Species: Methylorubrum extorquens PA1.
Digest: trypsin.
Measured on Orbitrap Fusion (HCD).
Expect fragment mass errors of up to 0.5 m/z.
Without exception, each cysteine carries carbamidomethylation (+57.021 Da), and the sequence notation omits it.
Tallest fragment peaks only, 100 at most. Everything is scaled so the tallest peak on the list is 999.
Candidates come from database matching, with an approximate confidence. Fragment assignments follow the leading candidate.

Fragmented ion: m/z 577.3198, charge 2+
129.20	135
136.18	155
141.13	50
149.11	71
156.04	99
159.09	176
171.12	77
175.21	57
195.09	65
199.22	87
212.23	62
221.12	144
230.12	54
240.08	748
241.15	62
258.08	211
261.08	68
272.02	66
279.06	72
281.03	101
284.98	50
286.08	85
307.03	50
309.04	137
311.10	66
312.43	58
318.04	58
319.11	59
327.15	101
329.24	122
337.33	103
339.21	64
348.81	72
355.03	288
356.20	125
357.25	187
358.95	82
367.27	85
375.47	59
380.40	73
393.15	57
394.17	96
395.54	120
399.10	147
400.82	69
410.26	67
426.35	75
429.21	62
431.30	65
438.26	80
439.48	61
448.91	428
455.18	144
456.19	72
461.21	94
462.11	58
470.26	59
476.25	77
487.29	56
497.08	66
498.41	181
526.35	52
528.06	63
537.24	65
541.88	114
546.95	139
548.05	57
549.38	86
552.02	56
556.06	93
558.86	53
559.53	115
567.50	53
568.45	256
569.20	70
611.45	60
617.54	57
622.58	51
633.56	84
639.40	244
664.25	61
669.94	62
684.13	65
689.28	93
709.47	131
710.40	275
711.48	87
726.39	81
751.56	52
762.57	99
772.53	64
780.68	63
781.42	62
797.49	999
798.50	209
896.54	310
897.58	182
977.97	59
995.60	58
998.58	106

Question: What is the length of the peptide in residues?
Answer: 12 amino acid residues.

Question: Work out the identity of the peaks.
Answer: 455.18 = y4; 639.40 = y6 +AI; 710.40 = y7 +A; 797.49 = y8 +S; 896.54 = y9 +V; 448.91 = y9++; 995.60 = y10 +V; 498.41 = y10++; 541.88 = y11++ +S; 159.09 = b2 +AS; 258.08 = b3 +V; 357.25 = b4 +V; 129.20 = y1-H2O; 438.26 = y4-NH3; 141.13 = b2-H2O; 240.08 = b3-H2O; 339.21 = b4-H2O; 426.35 = b5-H2O; 230.12 = a3; 329.24 = a4; 487.29 = a6; 711.48 = y7 isotope; 798.50 = y8 isotope; 897.58 = y9 isotope

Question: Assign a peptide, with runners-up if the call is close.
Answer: ASVVSAAIHGNK
ID confidence: confident, 99%

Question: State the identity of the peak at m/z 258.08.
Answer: The ion b3 gives the peak at m/z 258.08; it corresponds to the first 3 residues (ASV), charge 1+.

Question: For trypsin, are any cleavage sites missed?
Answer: No missed sites.

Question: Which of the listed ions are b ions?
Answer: b2, b3 and b4.

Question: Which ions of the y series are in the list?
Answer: y4, y6, y7, y8, y9, y10 and y11.